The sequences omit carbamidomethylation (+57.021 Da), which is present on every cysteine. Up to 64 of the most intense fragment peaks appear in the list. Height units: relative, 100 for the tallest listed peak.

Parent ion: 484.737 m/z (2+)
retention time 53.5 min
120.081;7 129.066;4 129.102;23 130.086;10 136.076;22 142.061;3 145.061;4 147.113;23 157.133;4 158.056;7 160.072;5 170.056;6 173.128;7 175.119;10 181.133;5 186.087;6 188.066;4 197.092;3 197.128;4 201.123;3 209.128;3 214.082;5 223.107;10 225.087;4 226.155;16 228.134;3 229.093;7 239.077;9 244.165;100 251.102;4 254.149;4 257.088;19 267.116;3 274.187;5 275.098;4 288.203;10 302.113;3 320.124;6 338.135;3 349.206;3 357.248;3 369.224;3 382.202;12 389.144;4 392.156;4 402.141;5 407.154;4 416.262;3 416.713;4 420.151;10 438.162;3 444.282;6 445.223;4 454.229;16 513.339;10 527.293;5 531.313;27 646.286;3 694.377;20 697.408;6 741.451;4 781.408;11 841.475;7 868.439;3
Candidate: [Carbamyl]-GSSYSSIPK (confidence 0.90)
Chemical formula: C41H65N11O16
Share of listed intensity explained: 65%
Backbone bonds with an ion: 8 of 8
From protein: Filamin-C (FLNC, Q14315)
Residues: 2622-2630
Organism: Homo sapiens
Residues the ladder does not order: none
Peaks accounted for:
129.102  y1-H2O
130.086  y1-NH3
136.076  imm Y
147.113  y1
160.072  a2
170.056  b2-H2O
173.128  int(SI-CO)
188.066  b2
201.123  int(SI)
223.107  int(SY-CO)
226.155  y2-H2O
244.165  y2
251.102  int(SY)
257.088  b3-H2O
275.098  b3
320.124  int(SSY-H2O)
338.135  int(SSY)
357.248  y3
382.202  y7-H2O 2+
420.151  b4-H2O
438.162  b4
444.282  y4
531.313  y5
694.377  y6
781.408  y7
868.439  y8

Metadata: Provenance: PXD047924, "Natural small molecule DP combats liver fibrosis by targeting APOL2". The sample under study is from Homo sapiens. Conditions of this sample: strain: LX-2; material: hepatic stellate cells (live-cell labeling); comparison: 20 µM DP-PT probe versus 20 µM DP-PT probe plus 100 µM DP. Digestion enzyme: trypsin. Instrument: Q Exactive; fragmentation: HCD.